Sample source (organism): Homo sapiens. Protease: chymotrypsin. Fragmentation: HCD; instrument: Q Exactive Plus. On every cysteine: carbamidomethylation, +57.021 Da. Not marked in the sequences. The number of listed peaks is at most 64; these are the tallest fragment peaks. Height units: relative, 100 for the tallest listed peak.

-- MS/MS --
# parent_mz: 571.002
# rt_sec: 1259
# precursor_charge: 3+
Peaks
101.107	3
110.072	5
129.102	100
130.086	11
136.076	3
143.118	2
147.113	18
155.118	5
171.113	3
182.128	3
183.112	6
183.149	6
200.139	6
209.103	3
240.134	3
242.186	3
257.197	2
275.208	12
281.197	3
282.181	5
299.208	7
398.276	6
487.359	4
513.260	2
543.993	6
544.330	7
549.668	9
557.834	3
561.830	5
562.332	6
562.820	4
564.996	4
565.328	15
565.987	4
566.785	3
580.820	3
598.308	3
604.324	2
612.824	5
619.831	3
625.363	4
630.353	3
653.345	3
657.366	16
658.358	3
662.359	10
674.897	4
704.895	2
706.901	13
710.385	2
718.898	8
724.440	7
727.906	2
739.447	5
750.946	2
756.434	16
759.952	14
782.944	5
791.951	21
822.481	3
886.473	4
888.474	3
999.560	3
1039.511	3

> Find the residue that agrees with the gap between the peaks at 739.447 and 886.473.
The observed gap, 147.026, agrees with the residue mass of methionine (M) with oxidation, 147.035.

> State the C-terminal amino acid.
K, lysine.

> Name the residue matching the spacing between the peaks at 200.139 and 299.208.
The match is valine (V): gap 99.069, residue mass 99.068.

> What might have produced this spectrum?
#1 KAVVGEKIM(+15.99)HDVIKK (0.99)

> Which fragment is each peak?
a1 101.107, imm H 110.072, y1-H2O 129.102, y1-NH3 130.086, int. AV-CO 143.118, y1 147.113, int. AV 171.113, b2-H2O 182.128, b2-NH3 183.112, b2 200.139, int. KI 242.186, y2-H2O 257.197, y2 275.208, b3-H2O 281.197, b3-NH3 282.181, b3 299.208, b4 398.276, y4 487.359, precursor-CH4SO^3 549.668, precursor-H2O^3 564.996, precursor-NH3^3 565.328, b11^2 612.824, y11-CH4SO^2 625.363, y11^2 657.366, b12^2 662.359, y12-CH4SO^2 674.897, y12^2 706.901, b13-NH3^2 710.385, b13^2 718.898, y13-CH4SO^2 724.440, y6 739.447, y13^2 756.434, y14-CH4SO^2 759.952, b14^2 782.944, y14^2 791.951, y7-CH4SO 822.481, y7 886.473, y8 999.560

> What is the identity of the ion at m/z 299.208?
m/z: 299.208 | Ion: b3 | Description: the first 3 residues (KAV), charge 1+

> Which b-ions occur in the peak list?
b2, b3, b4, b11, b12, b13 and b14.

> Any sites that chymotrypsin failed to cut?
None.